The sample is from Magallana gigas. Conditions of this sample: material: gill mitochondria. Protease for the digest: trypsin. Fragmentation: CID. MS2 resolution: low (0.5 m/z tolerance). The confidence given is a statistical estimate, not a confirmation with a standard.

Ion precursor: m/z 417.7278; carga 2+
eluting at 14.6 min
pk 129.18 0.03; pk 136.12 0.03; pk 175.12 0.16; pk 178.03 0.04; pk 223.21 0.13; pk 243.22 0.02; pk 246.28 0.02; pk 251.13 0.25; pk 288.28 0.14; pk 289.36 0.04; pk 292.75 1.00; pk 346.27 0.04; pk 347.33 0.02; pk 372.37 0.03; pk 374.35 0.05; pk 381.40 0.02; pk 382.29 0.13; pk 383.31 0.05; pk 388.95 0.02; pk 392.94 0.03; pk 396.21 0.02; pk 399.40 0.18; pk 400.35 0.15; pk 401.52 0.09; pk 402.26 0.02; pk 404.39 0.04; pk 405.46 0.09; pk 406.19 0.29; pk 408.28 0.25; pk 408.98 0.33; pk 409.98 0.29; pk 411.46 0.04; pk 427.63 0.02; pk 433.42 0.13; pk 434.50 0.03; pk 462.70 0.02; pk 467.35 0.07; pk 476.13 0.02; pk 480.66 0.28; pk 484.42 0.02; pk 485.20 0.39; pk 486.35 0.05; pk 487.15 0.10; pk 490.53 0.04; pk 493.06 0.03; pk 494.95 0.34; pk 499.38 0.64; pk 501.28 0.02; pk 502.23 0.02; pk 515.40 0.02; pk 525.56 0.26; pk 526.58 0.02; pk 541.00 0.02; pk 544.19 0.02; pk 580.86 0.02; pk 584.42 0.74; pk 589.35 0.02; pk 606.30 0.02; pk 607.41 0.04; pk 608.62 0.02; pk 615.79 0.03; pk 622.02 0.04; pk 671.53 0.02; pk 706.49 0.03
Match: YSPIQAR
P(correct): 0.99
Formula: C37H59N11O11; Monoisotopic mass: 833.4396 Da; Error: +1.8 ppm; Intensity explained: 37%; Backbone bonds with an ion: 6 of 6; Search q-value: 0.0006
Annotation: y(1) at 175.12, a(2) at 223.21, b(2) at 251.13, y(5)^2+ at 292.75, y(3) at 374.35, p-18^2+ at 408.98, y(4) at 487.15, y(5) at 584.42, b(5) at 589.35, y(6) at 671.53